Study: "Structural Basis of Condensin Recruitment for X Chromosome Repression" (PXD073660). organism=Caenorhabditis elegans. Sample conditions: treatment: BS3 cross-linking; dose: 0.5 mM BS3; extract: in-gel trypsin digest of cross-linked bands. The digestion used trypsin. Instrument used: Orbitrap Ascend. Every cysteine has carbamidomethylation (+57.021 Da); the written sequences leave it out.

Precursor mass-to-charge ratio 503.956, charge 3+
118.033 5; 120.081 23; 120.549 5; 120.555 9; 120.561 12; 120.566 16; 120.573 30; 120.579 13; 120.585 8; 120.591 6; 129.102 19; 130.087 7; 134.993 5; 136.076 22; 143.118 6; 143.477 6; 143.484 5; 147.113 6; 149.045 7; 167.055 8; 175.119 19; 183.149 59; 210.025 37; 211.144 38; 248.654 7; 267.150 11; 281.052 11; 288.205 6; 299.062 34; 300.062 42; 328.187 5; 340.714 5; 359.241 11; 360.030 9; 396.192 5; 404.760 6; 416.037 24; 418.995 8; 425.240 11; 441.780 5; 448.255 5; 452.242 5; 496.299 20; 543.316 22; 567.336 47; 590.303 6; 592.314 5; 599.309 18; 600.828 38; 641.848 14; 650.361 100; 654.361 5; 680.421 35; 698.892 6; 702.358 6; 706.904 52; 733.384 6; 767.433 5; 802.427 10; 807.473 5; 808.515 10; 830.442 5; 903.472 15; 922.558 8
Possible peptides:
1. PLVDYNKLAHALR | firm, 99%
PTMs: none
Molecular formula: C69H112N20O18
Theoretical neutral mass: 1508.8463 Da
Intensity explained: 54%
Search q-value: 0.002
From protein: Zinc finger protein sdc-3 (sdc-3, P34706)
Residues: 1886-1898
Taxon: Caenorhabditis elegans
Neutral mass: 1508.846 Da
Marked peaks: [(650.361, "y11(2+)"), (183.149, "a2"), (706.904, "y12(2+)"), (567.336, "y5"), (600.828, "y10(2+)"), (211.144, "b2"), (680.421, "y6"), (136.076, "Imm-Y"), (543.316, "y9(2+)"), (496.299, "y4"), (175.119, "y1"), (641.848, "y11-NH3(2+)"), (425.240, "b4"), (359.241, "y3"), (808.515, "y7"), (922.558, "y8"), (248.654, "y4(2+)"), (288.205, "y2"), (404.760, "y7(2+)"), (592.314, "y10-NH3(2+)"), (340.714, "y6(2+)"), (328.187, "internal LVD"), (830.442, "b7")]